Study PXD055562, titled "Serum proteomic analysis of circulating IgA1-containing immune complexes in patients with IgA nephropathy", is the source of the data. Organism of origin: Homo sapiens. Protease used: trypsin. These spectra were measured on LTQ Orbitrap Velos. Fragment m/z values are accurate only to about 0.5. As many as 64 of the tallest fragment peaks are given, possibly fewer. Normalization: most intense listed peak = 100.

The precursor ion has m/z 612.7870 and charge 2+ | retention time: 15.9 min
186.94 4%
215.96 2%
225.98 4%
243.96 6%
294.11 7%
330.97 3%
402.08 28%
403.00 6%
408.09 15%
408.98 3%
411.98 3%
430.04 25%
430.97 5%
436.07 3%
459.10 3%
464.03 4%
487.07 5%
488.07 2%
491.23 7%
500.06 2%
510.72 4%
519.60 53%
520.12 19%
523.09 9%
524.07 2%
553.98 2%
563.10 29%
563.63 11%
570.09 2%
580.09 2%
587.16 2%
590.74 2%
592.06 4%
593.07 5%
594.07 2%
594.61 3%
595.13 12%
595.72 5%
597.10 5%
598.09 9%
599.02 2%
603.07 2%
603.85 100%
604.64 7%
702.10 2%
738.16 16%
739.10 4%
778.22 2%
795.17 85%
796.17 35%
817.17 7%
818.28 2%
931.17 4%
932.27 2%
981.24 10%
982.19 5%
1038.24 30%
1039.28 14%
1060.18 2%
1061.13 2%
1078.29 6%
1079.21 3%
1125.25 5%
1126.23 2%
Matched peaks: b2 = 186.94, a3 = 215.96, b3-H2O = 225.98, b3 = 243.96, y2 = 294.11, a4 = 402.08, y3 = 408.09, y3 isotope = 408.98, b4-H2O = 411.98, b4 = 430.04, b4 isotope = 430.97, a5 = 459.10, b5 = 487.07, b5 isotope = 488.07, y8²⁺ = 491.23, y9²⁺ = 519.60, y4 = 523.09, y4 isotope = 524.07, y10²⁺ = 563.10, a6 = 587.16, y5-H2O = 592.06, y5-NH3 = 593.07, y5-NH3 isotope = 594.07, b6-H2O = 597.10, b6-NH3 = 598.09, b6-NH3 isotope = 599.02, prec-H2O²⁺ = 603.85, b7 = 702.10, y6 = 738.16, y6 isotope = 739.10, y7-NH3 = 778.22, y7 = 795.17, y7 isotope = 796.17, b8 = 817.17, b8 isotope = 818.28, b9 = 931.17, b9 isotope = 932.27, y8 = 981.24, y8 isotope = 982.19, y9 = 1038.24, y9 isotope = 1039.28, b10 = 1078.29, b10 isotope = 1079.21, y10 = 1125.25, y10 isotope = 1126.23
Suggested sequence: VSGWGQSDNFK [very high, 99%]
Theoretical neutral mass: 1223.5571 Da; Mass error: +1.9 ppm; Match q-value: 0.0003; Protein: Haptoglobin-related protein (HPR, P00739); Position in protein: 223-233; Observed mass: 1223.559 Da; Termini: one end was not made by the enzyme